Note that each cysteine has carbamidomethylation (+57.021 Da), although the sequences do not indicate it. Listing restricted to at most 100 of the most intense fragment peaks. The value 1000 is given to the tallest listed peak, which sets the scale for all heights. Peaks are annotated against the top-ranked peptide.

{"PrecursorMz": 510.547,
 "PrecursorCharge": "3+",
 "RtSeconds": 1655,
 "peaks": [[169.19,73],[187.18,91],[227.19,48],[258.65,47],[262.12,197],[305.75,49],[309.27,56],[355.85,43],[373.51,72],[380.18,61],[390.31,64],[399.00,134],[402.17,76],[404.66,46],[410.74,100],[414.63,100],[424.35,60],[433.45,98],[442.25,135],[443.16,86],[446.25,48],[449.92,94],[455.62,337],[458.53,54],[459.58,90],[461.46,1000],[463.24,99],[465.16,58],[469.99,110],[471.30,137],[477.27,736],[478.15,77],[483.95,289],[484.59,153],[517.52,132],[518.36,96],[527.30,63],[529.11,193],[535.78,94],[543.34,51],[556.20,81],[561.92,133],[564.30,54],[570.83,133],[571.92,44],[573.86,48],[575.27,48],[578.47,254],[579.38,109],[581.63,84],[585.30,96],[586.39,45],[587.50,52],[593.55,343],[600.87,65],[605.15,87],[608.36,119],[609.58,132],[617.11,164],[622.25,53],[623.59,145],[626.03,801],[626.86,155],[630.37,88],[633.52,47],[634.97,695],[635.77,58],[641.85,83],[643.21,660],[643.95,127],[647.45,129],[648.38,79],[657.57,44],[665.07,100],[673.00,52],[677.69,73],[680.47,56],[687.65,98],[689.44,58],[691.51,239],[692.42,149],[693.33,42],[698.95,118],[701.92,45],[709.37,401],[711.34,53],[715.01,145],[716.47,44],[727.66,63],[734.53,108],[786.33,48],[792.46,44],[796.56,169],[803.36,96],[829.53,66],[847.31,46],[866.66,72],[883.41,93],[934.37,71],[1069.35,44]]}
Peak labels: [(380.18, "y3"), (477.27, "y4"), (578.47, "y5"), (709.37, "y6"), (796.56, "y7"), (399.00, "y7++"), (883.41, "y8"), (442.25, "y8++"), (570.83, "y10++"), (634.97, "y11++"), (715.01, "y12++"), (262.12, "b2"), (390.31, "b3"), (461.46, "b4"), (647.45, "b5"), (734.53, "b6"), (626.03, "y11-H2O++"), (630.37, "b5-NH3"), (478.15, "y4 isotope"), (579.38, "y5 isotope")]
Interpretation: TCQAWSSMTPHSH
Assignment confidence: secure, 99%
PTMs: only the fixed ones
Matched intensity: 41%
Cleavages seen: 10 of 12
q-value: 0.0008
Source protein: Apolipoprotein(a) (LPA, P08519)
Species: Homo sapiens

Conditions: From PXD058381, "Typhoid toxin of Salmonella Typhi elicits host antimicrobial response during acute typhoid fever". Sampled organism(s): Homo sapiens. Conditions of this sample: material: blood plasma, immunodepleted of 14 abundant proteins. Digest: trypsin. The instrument was LTQ Orbitrap Elite, and the fragmentation method was CID. Fragment masses are of low resolution, good to about 0.5 m/z.